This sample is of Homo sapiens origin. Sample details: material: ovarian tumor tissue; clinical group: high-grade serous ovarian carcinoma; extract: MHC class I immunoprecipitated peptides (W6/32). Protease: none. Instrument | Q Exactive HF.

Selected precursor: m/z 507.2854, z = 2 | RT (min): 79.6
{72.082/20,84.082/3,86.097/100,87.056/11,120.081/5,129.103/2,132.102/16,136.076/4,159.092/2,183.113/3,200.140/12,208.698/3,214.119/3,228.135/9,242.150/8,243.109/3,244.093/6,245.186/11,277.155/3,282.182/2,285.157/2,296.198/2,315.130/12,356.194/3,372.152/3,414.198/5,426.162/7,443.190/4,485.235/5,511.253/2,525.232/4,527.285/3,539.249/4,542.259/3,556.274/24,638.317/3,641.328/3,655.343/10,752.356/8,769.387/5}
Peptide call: IQNEAVNLL - 99%
Formula: C44H76N12O15
Theoretical neutral mass: 1012.5553 Da
Precursor mass error: +0.9 ppm
Matched intensity: 85%
Backbone bonds with an ion: 7 of 8
Measured neutral mass: 1012.556 Da
Order taken from the database: I1-Q2
Labelled peaks:
| m/z | ion |
|---|---|
| 86.097 | Imm-L/I |
| 556.274 | b5 |
| 72.082 | Imm-V |
| 132.102 | y1 |
| 315.130 | NEA internal |
| 200.140 | NL-CO internal |
| 87.056 | Imm-N |
| 245.186 | y2 |
| 655.343 | b6 |
| 228.135 | NL internal |
| 752.356 | b7-NH3 |
| 242.150 | b2 |
| 244.093 | NE internal |
| 769.387 | b7 |
| 414.198 | NEAV internal |
| 485.235 | b4 |
| 539.249 | b5-NH3 |
| 443.190 | QNEA internal |
| 243.109 | QN internal |
| 214.119 | VN internal |
| 638.317 | b6-NH3 |
| 356.194 | b3 |
| 372.152 | QNE internal |
| 285.157 | AVN internal |